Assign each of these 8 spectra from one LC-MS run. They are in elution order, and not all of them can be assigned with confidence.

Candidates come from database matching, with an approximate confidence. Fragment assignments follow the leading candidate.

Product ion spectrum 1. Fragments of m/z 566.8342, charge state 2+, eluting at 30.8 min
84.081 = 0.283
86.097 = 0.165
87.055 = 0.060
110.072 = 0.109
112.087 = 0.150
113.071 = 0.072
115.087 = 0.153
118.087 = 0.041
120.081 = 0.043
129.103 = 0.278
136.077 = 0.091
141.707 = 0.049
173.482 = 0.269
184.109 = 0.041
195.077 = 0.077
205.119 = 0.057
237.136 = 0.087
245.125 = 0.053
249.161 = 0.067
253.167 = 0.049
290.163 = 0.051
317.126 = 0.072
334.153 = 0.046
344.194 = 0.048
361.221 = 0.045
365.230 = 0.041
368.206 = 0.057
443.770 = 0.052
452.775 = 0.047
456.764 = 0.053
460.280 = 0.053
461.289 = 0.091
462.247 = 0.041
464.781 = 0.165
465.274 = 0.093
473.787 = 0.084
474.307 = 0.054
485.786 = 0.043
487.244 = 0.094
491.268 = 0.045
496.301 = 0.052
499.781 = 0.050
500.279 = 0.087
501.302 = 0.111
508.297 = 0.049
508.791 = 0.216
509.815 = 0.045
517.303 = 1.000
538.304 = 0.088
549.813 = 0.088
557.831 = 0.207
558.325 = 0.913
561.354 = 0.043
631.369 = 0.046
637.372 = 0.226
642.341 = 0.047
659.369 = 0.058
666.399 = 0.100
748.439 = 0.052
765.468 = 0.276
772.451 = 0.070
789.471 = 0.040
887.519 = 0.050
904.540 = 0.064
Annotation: 118.087 = y1 +V; 205.119 = y2 +S; 361.221 = y3 +R; 474.307 = y4 +L; 637.372 = y5 +Y; 765.468 = y6 +K; 461.289 = y7++ +R; 509.815 = y8++ +P; 368.206 = b3 +NPR; 496.301 = b4 +K; 659.369 = b5 +Y; 772.451 = b6 +L; 464.781 = b7++ +R; 508.297 = b8++ +S; 344.194 = y3-NH3; 748.439 = y6-NH3; 904.540 = y7-NH3; 452.775 = y7-NH3++; 501.302 = y8-NH3++; 195.077 = b2-NH3; 642.341 = b5-NH3; 499.781 = b8-NH3++; 87.055 = a1; 184.109 = a2; 631.369 = a5; 557.831 = p-H2O++; 558.325 = p-NH3++; 561.354 = int RKYL; 84.081 = immonium K-NH3; 86.097 = immonium L/I; 112.087 = immonium R-NH3; 136.077 = immonium Y
Putative IDs: {"NPRKYLRSV": 0.99}

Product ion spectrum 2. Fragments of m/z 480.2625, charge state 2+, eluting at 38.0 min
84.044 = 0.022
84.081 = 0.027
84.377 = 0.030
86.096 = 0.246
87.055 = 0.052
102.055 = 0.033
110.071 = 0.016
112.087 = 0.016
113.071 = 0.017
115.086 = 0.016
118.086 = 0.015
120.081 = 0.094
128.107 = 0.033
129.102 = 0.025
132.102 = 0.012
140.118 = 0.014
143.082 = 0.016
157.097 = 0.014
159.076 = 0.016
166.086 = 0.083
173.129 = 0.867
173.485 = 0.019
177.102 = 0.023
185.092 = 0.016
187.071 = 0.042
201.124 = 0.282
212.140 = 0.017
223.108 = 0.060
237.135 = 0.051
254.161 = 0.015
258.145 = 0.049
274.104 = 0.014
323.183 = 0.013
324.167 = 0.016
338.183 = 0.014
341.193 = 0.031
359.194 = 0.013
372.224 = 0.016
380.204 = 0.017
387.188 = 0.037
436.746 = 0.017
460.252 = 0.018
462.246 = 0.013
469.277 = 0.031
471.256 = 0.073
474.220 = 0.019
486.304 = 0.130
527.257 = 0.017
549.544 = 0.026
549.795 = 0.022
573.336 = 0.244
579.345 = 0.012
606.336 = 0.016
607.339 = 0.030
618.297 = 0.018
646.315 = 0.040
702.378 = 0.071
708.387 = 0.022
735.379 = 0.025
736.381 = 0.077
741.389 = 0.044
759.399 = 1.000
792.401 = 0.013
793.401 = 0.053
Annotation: 132.102 = y1 +L; 486.304 = y4 +PRT; 573.336 = y5 +S; 702.378 = y6 +E; 759.399 = y7 +G; 380.204 = y7++; 436.746 = y8++ +L; 201.124 = b2 +SL; 258.145 = b3 +G; 387.188 = b4 +E; 474.220 = b5 +S; 372.224 = y3-NH3; 469.277 = y4-NH3; 741.389 = y7-H2O; 173.129 = a2; 359.194 = a4; 471.256 = p-H2O++; 157.097 = int SP-CO; 159.076 = int GE-CO; 185.092 = int SP; 187.071 = int GE; 254.161 = int PR; 274.104 = int GES; 323.183 = int SPR-H2O; 341.193 = int SPR; 84.044 = immonium E-H2O; 86.096 = immonium L/I; 102.055 = immonium E; 112.087 = immonium R-NH3
Putative IDs: {"SLGESPRTL": 0.98}

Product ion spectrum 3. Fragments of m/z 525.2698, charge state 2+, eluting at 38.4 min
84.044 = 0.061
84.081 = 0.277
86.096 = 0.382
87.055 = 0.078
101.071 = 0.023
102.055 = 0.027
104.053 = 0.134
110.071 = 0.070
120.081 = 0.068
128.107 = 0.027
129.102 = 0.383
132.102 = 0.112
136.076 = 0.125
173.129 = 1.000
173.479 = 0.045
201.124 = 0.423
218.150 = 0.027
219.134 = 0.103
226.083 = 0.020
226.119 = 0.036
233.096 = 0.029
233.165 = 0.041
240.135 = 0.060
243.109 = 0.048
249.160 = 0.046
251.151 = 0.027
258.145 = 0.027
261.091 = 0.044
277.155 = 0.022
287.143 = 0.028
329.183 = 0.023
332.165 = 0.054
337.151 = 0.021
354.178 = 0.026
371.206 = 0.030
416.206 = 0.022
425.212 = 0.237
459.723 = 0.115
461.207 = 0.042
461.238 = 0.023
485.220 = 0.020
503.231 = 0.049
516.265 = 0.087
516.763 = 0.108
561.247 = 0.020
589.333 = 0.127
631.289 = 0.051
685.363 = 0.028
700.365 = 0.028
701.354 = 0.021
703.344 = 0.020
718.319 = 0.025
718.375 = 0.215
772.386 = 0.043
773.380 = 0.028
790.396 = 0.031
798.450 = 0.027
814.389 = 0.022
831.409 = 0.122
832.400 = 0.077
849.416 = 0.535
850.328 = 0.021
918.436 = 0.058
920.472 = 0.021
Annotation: 132.102 = y1 +L; 219.134 = y2 +S; 461.238 = y4 +NQ; 589.333 = y5 +K; 718.375 = y6 +E; 849.416 = y7 +M; 425.212 = y7++; 201.124 = b2 +SL; 332.165 = b3 +M; 461.207 = b4 +E; 703.344 = b6 +KN; 831.409 = b7 +Q; 416.206 = b7++; 918.436 = b8 +S; 459.723 = b8++; 329.183 = y3-H2O; 700.365 = y6-H2O; 701.354 = y6-NH3; 173.129 = a2; 516.265 = p-H2O++; 233.096 = int ME-CO; 240.135 = int EK-H2O; 243.109 = int NQ; 258.145 = int EK; 261.091 = int ME; 371.206 = int KNQ; 503.231 = int MEKN; 84.044 = immonium E-H2O; 84.081 = immonium K-NH3; 86.096 = immonium L/I; 87.055 = immonium N; 101.071 = immonium Q; 102.055 = immonium E; 104.053 = immonium M; 516.763 = p-H2O++ iso1
Putative IDs: {"SLMEKNQSL": 0.99}

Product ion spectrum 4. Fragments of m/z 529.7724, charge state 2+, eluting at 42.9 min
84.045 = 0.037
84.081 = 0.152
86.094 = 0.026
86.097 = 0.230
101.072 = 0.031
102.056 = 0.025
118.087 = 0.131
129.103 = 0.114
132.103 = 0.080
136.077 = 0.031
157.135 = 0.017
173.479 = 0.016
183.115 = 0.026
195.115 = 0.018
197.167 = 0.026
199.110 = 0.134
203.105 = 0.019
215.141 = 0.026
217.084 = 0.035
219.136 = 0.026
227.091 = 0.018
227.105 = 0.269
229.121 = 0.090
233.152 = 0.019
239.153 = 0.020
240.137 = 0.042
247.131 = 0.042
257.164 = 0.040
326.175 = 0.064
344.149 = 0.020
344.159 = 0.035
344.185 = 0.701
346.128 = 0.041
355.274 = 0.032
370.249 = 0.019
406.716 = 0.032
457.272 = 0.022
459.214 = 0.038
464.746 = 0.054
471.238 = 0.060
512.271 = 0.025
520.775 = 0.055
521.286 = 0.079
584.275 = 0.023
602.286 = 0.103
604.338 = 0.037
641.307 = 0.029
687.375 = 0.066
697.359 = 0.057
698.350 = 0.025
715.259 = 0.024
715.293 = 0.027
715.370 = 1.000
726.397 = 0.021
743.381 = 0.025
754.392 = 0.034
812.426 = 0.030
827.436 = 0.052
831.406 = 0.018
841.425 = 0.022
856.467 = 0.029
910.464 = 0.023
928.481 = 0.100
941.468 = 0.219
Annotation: 118.087 = y1 +V; 247.131 = y2 +E; 344.185 = y3 +P; 457.272 = y4 +I; 257.164 = b2 +KQ; 602.286 = b5 +ESE; 715.370 = b6 +I; 812.426 = b7 +P; 406.716 = b7++; 941.468 = b8 +E; 471.238 = b8++; 229.121 = y2-H2O; 326.175 = y3-H2O; 239.153 = b2-H2O; 240.137 = b2-NH3; 584.275 = b5-H2O; 697.359 = b6-H2O; 698.350 = b6-NH3; 687.375 = a6; 520.775 = p-H2O++; 199.110 = int PE-CO; 217.084 = int ES; 227.105 = int PE; 346.128 = int ESE; 459.214 = int ESEI; 84.045 = immonium E-H2O; 84.081 = immonium K-NH3; 86.097 = immonium L/I; 101.072 = immonium Q; 102.056 = immonium E
Putative IDs: {"KQESEIPEV": 0.45, "KQTLDEPEV": 0.20, "KQSEEIPEV": 0.10}

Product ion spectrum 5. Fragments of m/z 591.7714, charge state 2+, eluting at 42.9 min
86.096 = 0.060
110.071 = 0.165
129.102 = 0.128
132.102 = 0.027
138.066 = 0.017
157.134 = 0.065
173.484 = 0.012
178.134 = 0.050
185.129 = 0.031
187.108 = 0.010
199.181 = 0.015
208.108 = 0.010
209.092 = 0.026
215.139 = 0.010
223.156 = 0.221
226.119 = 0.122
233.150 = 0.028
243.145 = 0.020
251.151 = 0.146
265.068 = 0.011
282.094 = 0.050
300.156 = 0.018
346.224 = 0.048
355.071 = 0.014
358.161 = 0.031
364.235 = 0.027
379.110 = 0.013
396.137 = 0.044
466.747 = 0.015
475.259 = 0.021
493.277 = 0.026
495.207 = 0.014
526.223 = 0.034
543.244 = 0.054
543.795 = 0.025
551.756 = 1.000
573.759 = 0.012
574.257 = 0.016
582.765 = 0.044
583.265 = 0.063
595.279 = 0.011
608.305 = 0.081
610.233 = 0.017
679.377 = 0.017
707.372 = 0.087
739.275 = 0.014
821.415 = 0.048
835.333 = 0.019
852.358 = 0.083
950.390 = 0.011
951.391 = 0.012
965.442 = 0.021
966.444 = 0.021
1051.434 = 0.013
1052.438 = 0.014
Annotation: 132.102 = y1 +I; 233.150 = y2 +T; 595.279 = y5 +SM[+15.9949]Q; 185.129 = b2 +AL; 300.156 = b3 +D; 950.390 = b9; 1051.434 = b10 +T; 215.139 = y2-H2O; 157.134 = a2; 582.765 = p-H2O++; 86.096 = immonium L/I; 583.265 = p-H2O++ iso1; 951.391 = b9 iso1; 1052.438 = b10 iso1
Putative IDs: {"ALDSSNSM[+15.9949]QTI": 0.90}

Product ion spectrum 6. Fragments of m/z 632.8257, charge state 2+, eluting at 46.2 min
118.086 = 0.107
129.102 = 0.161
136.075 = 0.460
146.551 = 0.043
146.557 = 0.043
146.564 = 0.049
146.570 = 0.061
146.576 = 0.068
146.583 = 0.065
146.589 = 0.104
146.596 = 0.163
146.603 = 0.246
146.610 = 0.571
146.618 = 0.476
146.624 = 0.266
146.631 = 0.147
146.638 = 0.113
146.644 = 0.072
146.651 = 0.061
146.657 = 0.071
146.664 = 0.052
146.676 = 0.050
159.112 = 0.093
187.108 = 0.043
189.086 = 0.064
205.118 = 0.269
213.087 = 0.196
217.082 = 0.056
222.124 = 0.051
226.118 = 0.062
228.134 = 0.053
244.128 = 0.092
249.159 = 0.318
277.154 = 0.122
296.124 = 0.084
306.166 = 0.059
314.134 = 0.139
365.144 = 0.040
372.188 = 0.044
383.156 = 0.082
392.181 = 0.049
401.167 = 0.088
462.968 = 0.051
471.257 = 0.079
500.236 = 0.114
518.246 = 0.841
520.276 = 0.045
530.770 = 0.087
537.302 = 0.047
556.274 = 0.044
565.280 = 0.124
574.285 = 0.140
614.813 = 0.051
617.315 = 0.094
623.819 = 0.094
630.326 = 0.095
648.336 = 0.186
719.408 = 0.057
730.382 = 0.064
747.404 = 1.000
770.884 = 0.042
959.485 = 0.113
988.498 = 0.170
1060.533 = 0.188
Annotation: 118.086 = y1 +V; 205.118 = y2 +S; 306.166 = y3 +T; 518.246 = y5 +PD; 617.315 = y6 +V; 988.498 = y9 +DKQ; 277.154 = b2 +YL; 392.181 = b3 +D; 520.276 = b4 +K; 648.336 = b5 +Q; 747.404 = b6 +V; 959.485 = b8 +PD; 1060.533 = b9 +T; 530.770 = b9++; 574.285 = b10++ +S; 187.108 = y2-H2O; 500.236 = y5-H2O; 630.326 = b5-H2O; 730.382 = b6-NH3; 565.280 = b10-H2O++; 249.159 = a2; 719.408 = a6; 623.819 = p-H2O++; 189.086 = int TS; 213.087 = int PD; 217.082 = int DT; 228.134 = int QV; 244.128 = int DK; 296.124 = int PDT-H2O; 314.134 = int PDT; 372.188 = int DKQ; 401.167 = int PDTS; 471.257 = int DKQV; 136.075 = immonium Y
Putative IDs: {"YLDKQVPDTSV": 0.99}

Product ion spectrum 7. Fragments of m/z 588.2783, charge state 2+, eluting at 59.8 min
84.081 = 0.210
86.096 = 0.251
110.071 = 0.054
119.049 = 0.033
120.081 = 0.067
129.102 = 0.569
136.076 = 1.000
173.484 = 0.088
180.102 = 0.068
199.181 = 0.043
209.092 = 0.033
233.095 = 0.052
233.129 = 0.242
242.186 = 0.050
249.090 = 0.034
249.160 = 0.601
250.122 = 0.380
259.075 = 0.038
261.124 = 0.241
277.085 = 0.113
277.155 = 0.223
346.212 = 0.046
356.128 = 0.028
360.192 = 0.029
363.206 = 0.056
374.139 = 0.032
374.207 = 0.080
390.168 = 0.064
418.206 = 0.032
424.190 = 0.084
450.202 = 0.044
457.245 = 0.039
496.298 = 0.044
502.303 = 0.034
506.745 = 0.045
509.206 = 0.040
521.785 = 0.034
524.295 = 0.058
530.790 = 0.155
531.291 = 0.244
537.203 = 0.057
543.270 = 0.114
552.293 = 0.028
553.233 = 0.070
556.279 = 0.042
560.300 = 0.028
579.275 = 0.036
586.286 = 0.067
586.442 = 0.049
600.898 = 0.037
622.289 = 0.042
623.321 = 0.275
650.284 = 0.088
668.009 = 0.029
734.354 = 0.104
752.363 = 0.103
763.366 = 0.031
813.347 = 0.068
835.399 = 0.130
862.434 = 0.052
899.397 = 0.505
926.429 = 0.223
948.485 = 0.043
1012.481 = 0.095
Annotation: 250.122 = y2 +KC; 363.206 = y3 +I; 623.321 = y5 +PY; 752.363 = y6 +E; 899.397 = y7 +M[+15.9949]; 450.202 = y7++; 1012.481 = y8 +L; 506.745 = y8++; 277.155 = b2 +YL; 424.190 = b3 +M[+15.9949]; 553.233 = b4 +E; 650.284 = b5 +P; 813.347 = b6 +Y; 926.429 = b7 +I; 233.095 = y2-NH3; 734.354 = y6-H2O; 835.399 = y7-CH4SO; 418.206 = y7-CH4SO++; 948.485 = y8-CH4SO; 360.192 = b3-CH4SO; 586.286 = b5-CH4SO; 862.434 = b7-CH4SO; 249.160 = a2; 622.289 = a5; 556.279 = p-CH4SO++; 579.275 = p-H2O++; 242.186 = int IK; 249.090 = int M[+15.9949]E-CO; 259.075 = int M[+15.9949]E-H2O; 261.124 = int LM[+15.9949]; 277.085 = int M[+15.9949]E; 356.128 = int M[+15.9949]EP-H2O; 374.139 = int M[+15.9949]EP; 374.207 = int PYI; 390.168 = int LM[+15.9949]E; 502.303 = int PYIK; 537.203 = int M[+15.9949]EPY; 84.081 = immonium K-NH3; 86.096 = immonium L/I; 136.076 = immonium Y
Putative IDs: {"YLM[+15.9949]EPYIKC": 0.99}

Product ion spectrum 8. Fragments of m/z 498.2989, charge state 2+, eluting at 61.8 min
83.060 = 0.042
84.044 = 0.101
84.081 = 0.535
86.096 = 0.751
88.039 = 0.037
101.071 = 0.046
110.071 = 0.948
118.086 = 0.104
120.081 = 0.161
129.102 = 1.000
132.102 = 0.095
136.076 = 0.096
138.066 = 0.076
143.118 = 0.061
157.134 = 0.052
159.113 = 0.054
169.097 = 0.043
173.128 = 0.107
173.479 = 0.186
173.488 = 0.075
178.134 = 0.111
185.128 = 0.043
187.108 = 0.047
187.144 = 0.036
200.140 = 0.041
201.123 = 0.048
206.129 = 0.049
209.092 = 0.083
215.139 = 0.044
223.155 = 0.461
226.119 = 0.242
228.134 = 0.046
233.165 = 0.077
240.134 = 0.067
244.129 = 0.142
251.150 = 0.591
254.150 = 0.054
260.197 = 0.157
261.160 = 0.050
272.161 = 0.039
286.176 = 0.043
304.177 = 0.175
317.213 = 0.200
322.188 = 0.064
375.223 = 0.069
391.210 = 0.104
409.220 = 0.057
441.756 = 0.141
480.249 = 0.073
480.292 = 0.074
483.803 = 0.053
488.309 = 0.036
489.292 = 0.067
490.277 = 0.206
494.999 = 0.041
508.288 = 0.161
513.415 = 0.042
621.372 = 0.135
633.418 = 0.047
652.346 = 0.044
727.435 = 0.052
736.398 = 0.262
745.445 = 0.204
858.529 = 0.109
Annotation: 132.102 = y1 +L; 260.197 = y2 +K; 375.223 = y3 +D; 488.309 = y4 +L; 745.445 = y7 +ASV; 858.529 = y8 +L; 251.150 = b2 +HL; 322.188 = b3 +A; 409.220 = b4 +S; 508.288 = b5 +V; 621.372 = b6 +L; 736.398 = b7 +D; 727.435 = y7-H2O; 304.177 = b3-H2O; 391.210 = b4-H2O; 490.277 = b5-H2O; 223.155 = a2; 480.292 = a5; 489.292 = p-H2O++; 157.134 = int LA-CO; 159.113 = int SV-CO; 169.097 = int SV-H2O; 185.128 = int LA; 187.108 = int SV; 244.129 = int DK; 254.150 = int LAS-H2O; 272.161 = int LAS; 84.081 = immonium K-NH3; 86.096 = immonium L/I; 88.039 = immonium D; 110.071 = immonium H
Putative IDs: {"HLASVLDKL": 0.99}

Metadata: Organism of origin: Homo sapiens. The sample: run type: fraction series; strain: SK-N-MC expressing HLA-A*02:01; material: cells; health: Ewing sarcoma; treatment: interferon gamma; dose: 100 IU/mL; time: 24 h; extract: HLA class I peptides (bb7.2 immunoprecipitation); fraction: 4. Digestion: none; peptides measured without protease treatment. Measured on Orbitrap Fusion (HCD).